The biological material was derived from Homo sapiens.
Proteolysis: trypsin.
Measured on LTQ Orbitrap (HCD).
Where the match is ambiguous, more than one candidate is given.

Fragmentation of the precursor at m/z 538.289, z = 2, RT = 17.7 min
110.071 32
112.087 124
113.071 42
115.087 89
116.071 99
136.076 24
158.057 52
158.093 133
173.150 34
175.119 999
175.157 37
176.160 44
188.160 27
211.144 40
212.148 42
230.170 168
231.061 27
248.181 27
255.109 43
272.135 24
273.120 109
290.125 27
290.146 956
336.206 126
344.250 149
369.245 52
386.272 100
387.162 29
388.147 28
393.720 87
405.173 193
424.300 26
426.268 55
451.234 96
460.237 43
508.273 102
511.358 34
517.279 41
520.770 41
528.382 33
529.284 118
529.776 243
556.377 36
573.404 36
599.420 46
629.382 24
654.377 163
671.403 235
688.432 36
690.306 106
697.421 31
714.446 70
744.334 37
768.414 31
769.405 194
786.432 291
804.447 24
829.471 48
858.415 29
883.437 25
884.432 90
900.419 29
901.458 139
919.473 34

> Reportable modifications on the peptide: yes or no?
Yes, this peptide has a TMT 6/10/11-plex tag on the N-terminus.

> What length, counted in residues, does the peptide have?
A total of 7 residues.

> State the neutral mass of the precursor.
1074.563 Da, i.e. (m/z − 1.00728) × 2.

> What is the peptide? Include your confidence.
[TMT6plex]-RGLDDDR [0.99]

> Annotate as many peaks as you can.
112.09 imm R-NH3
158.09 y1-NH3
175.12 y1
230.17 cleaved tag
231.06 internal DD
272.14 y2-H2O
273.12 y2-NH3
290.15 y2
336.21 b4++
386.27 b1
387.16 y3-H2O
388.15 y3-NH3
393.72 b5++
405.17 y3
426.27 b2-NH3
451.23 b6++
528.38 a3
529.28 precursor-H2O++
529.78 precursor-NH3++
556.38 b3
654.38 b4-NH3
671.40 b4
690.31 y6
768.41 b5-H2O
769.41 b5-NH3
786.43 b5
884.43 b6-NH3
901.46 b6

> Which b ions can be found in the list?
b1, b3, b4, b5 and b6.